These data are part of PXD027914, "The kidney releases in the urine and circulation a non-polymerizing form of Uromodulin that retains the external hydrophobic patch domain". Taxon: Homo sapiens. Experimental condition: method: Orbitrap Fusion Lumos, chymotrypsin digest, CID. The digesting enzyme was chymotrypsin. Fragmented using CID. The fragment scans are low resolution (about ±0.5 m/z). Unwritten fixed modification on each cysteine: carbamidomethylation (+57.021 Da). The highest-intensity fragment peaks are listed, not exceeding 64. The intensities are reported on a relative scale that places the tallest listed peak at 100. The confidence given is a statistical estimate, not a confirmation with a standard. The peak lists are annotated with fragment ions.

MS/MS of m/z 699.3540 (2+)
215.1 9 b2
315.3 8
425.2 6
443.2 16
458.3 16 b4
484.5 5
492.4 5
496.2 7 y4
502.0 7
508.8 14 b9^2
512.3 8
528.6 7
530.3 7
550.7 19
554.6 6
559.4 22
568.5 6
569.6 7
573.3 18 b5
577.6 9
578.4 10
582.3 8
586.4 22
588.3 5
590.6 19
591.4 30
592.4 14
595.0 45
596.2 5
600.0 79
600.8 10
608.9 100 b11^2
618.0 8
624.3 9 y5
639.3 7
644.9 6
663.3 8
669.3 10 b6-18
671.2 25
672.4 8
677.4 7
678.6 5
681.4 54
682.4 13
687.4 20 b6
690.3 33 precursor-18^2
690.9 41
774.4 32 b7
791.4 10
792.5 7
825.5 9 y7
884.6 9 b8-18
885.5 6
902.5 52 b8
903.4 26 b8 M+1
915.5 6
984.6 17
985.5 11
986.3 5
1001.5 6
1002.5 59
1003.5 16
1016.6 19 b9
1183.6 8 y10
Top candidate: TISRDNSKNSLY - 0.99
PTMs: none
Calculated mass: 1396.6947 Da
Explained intensity: 35%
Bond coverage: 8 of 11
Order not fixed by the main ion series: T1-I2, S3-R4, S10-L11